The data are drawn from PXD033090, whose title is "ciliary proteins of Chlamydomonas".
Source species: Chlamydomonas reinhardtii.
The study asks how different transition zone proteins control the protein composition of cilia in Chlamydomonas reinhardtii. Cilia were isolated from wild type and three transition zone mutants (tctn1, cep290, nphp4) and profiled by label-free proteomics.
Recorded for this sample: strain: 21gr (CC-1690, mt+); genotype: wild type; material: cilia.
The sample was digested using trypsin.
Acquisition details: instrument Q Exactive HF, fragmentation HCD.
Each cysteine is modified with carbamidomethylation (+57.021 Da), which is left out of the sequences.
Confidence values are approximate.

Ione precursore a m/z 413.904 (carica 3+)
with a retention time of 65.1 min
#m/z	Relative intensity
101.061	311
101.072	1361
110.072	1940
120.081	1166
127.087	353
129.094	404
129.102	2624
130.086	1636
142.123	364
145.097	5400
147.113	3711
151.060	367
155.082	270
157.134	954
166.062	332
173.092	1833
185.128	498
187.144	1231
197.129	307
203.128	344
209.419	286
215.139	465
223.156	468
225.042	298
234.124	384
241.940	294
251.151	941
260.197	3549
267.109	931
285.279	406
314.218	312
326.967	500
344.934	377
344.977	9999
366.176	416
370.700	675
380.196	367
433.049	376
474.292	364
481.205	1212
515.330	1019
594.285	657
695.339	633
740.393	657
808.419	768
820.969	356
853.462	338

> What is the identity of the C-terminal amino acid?
Lysine [K].

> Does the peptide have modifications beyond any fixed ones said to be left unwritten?
No, there is none to report.

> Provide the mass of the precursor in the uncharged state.
Applying (m/z − 1.00728) × 3 yields 1238.690 Da.

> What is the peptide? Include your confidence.
#1 TALTLHEVDIK 0.99

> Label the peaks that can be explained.
110.07 = immonium H; 129.10 = y1-H2O; 130.09 = y1-NH3; 145.10 = a2; 147.11 = y1; 155.08 = b2-H2O; 173.09 = b2; 260.20 = y2; 366.18 = HEV internal; 370.70 = y6++; 474.29 = y4; 481.21 = HEVD internal; 740.39 = y6

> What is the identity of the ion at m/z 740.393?
You are looking at y6 at m/z 740.393, which corresponds to the last 6 residues (HEVDIK), charge 1+.

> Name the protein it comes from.
Uncharacterized protein (CHLRE_01g029350v5, A0A2K3E6N2), residues 134 to 144.